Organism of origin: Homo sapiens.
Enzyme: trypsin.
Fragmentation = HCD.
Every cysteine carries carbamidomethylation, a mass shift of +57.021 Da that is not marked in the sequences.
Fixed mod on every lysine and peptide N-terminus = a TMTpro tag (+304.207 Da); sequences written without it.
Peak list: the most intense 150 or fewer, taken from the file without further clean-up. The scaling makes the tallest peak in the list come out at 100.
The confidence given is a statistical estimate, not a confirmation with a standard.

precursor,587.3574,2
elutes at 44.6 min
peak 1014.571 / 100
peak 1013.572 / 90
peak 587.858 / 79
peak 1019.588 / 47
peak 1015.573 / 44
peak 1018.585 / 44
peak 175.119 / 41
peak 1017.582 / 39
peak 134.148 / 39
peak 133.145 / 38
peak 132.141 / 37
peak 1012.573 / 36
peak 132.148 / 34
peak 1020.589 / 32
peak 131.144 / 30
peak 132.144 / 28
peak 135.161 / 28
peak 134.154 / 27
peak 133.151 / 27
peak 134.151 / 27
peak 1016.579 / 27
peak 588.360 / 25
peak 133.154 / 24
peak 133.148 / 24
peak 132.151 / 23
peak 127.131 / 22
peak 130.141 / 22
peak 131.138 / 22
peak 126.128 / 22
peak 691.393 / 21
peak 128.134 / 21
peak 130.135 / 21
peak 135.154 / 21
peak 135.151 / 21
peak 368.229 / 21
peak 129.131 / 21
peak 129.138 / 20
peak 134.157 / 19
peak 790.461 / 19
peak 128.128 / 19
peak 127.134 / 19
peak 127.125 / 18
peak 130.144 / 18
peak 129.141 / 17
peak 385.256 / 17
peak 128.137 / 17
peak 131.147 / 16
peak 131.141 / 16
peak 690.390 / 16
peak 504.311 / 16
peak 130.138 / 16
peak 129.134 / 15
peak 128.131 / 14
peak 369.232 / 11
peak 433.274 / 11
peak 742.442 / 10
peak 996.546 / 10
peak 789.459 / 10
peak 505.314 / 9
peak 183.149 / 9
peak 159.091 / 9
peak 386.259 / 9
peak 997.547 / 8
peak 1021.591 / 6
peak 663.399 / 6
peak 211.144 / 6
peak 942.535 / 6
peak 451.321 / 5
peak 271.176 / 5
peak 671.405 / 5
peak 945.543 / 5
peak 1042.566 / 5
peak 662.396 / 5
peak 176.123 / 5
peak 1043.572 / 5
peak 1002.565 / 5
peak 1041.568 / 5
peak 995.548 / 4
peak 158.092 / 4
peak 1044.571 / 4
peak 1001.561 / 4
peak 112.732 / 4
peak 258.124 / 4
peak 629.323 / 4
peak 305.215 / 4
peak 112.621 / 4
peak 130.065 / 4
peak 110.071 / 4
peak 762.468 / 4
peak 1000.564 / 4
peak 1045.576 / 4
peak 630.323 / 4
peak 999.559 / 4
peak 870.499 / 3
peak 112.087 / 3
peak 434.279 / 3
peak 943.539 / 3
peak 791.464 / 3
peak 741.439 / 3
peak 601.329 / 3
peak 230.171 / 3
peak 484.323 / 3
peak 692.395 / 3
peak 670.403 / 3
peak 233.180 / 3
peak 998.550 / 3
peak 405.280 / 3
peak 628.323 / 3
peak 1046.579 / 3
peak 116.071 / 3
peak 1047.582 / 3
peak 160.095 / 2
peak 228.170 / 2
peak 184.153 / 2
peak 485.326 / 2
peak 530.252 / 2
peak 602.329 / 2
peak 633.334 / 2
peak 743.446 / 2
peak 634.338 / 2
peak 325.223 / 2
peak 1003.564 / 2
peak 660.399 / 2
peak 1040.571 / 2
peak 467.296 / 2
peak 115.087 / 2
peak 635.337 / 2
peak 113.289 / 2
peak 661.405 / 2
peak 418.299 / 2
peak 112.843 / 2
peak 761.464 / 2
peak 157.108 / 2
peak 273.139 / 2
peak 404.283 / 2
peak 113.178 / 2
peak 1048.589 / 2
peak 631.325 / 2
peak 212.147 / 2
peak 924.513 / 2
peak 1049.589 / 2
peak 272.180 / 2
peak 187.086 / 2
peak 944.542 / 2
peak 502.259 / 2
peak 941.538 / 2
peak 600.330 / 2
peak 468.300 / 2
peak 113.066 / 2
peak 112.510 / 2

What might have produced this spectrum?
#1 QAWVPLR (confidence 0.95)

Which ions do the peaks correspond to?
ion	m/z
immonium R-NH3	112.087
reporter ion	126.128
reporter ion	127.125
reporter ion	127.131
reporter ion	127.134
reporter ion	128.128
reporter ion	128.131
reporter ion	128.134
reporter ion	128.137
reporter ion	129.131
reporter ion	129.134
reporter ion	129.138
reporter ion	129.141
reporter ion	130.135
reporter ion	130.138
reporter ion	130.141
reporter ion	130.144
reporter ion	131.138
reporter ion	131.141
reporter ion	131.144
reporter ion	131.147
reporter ion	132.141
reporter ion	132.144
reporter ion	132.148
reporter ion	132.151
reporter ion	133.145
reporter ion	133.148
reporter ion	133.151
reporter ion	133.154
reporter ion	134.148
reporter ion	134.151
reporter ion	134.154
reporter ion	134.157
reporter ion	135.151
reporter ion	135.154
reporter ion	135.161
y(1)-H2O	157.108
y(1)-NH3	158.092
immonium W	159.091
immonium W 13C	160.095
y(1)	175.119
y(1) 13C	176.123
y(2)-NH3	271.176
y(2)-NH3 13C	272.180
intact tag	305.215
y(3)-NH3	368.229
y(3)-NH3 13C	369.232
y(3)	385.256
y(3) 13C	386.259
a(1)	405.280
b(1)	433.274
b(1) 13C	434.279
y(4)-NH3	467.296
y(4)	484.323
b(2)	504.311
b(2) 13C	505.314
a(3)	662.396
y(5)	670.403
b(3)	690.390
y(6)	741.439
a(4)	761.464
b(4)	789.459